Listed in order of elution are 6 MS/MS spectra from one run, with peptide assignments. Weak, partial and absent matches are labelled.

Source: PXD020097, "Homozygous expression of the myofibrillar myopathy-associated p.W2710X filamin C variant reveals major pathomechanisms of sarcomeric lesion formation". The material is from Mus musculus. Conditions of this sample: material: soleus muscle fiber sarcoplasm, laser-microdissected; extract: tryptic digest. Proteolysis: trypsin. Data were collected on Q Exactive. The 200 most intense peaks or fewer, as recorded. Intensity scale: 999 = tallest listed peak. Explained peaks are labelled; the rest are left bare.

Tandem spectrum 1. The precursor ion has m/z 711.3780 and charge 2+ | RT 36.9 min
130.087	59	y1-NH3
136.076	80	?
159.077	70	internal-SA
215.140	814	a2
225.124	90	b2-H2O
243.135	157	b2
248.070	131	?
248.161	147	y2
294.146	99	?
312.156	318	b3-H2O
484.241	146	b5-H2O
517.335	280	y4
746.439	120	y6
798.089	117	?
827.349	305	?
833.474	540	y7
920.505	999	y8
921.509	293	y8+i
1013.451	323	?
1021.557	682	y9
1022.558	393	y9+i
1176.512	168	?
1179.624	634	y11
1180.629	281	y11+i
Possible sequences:
1. ELSATSSTQK[Formyl]ITK	strong, 90%
Theoretical neutral mass: 1420.7409 Da
Neutral mass: 1420.741 Da
Order not shown by the fragments: E1-L2, S3-A4, T8-Q9, K10-I11, T12-K13

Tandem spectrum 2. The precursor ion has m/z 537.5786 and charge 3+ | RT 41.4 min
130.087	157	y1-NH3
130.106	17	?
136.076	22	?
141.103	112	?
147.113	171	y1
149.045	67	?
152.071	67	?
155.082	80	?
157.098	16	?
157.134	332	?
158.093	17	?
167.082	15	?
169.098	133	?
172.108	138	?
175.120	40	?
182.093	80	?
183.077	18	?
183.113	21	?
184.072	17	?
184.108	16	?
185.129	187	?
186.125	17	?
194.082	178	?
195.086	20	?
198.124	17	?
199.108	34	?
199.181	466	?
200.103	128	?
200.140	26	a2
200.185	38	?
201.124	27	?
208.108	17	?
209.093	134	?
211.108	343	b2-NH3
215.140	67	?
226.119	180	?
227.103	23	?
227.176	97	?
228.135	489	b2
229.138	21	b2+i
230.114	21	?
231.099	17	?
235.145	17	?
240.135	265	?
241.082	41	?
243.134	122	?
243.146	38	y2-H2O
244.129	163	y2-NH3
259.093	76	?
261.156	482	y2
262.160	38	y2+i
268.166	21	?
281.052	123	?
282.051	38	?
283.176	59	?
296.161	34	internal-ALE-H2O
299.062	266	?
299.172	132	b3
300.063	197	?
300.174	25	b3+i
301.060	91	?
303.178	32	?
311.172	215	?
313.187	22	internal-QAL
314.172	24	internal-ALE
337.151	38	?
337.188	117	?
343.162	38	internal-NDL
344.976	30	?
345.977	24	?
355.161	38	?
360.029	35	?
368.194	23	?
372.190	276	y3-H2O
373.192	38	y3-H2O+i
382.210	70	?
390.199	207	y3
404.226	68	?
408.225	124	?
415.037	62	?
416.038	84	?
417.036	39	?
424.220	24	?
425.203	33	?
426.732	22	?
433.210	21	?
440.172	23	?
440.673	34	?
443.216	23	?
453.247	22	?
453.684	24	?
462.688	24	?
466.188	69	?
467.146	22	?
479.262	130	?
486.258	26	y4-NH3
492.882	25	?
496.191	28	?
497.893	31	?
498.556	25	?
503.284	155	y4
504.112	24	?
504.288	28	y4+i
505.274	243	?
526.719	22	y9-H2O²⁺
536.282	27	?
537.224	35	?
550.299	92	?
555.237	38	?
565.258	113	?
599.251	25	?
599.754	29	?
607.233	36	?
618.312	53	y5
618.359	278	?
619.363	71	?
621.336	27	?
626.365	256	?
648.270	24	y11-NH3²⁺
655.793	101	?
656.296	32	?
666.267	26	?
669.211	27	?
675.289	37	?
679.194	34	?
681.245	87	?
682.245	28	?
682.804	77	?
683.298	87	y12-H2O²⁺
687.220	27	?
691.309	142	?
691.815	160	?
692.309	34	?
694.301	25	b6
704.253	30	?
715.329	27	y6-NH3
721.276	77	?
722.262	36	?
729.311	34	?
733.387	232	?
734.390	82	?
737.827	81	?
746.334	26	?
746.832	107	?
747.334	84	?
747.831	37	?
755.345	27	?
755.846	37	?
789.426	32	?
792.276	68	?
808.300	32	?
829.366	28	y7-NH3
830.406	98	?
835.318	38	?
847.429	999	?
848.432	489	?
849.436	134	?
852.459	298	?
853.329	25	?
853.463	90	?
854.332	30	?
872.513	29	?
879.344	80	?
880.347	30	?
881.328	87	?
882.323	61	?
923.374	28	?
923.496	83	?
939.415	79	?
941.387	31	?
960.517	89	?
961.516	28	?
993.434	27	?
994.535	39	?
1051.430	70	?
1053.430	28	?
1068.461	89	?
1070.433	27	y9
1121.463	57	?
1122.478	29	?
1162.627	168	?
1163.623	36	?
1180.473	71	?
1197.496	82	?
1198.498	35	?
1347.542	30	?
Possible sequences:
1. VQALEEANNDLENK, carrying an aluminium ion in place of three protons (+23.958 Da) at an undetermined site	strong, 90%
Neutral mass: 1609.714 Da

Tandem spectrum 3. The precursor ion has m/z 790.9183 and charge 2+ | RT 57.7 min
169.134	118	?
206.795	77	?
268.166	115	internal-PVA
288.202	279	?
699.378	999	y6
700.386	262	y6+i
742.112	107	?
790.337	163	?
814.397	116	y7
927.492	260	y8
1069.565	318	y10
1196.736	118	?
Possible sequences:
1. VSEPVAALDPAEK[Formyl]AR	very weak, 35%
2. something else	moderate, 65%
Neutral mass: 1579.822 Da

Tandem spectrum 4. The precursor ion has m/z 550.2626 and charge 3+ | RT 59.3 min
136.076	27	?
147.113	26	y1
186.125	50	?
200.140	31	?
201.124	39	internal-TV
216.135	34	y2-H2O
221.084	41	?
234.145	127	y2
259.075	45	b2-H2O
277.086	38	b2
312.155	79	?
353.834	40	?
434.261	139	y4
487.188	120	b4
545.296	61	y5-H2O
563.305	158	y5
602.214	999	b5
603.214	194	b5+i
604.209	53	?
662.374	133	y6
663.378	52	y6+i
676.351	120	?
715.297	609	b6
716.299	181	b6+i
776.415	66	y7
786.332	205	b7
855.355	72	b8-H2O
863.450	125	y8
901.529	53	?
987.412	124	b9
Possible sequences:
1. M[Oxidation]EID[Dehydrated]DLASNVETVSK	weak, 60%
2. M[Oxidation]E[Dehydrated]IDDLASNVETVSK	very weak, 15%
3. M[Oxidation]EIDD[Dehydrated]LASNVETVSK	very weak, 15%
Positional isomers that this scan does not fully resolve.
Neutral mass: 1647.766 Da

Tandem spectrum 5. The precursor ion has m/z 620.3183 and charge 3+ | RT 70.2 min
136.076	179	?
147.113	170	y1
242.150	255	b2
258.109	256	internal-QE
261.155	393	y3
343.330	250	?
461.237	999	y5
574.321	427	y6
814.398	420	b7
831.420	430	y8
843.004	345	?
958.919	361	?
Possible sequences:
1. LQQEISDLTEQIAEGGK	strong, 90%
Theoretical neutral mass: 1857.9320 Da
Neutral mass: 1857.933 Da
Order not shown by the fragments: L1-Q2, Q3-D7, L8-T9, E10-Q11, A13-E14

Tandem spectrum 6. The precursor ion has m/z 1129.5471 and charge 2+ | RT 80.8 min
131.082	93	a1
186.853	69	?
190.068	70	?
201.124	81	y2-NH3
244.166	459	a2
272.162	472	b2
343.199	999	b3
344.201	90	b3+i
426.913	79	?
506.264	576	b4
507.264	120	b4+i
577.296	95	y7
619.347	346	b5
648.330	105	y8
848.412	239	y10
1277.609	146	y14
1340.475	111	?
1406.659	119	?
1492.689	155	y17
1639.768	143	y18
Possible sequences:
1. [Carbamidomethyl]-TLAYLFSGAQTAEAEASSGGAAK	weak, 40%
2. something else	weak, 60%
Neutral mass: 2257.080 Da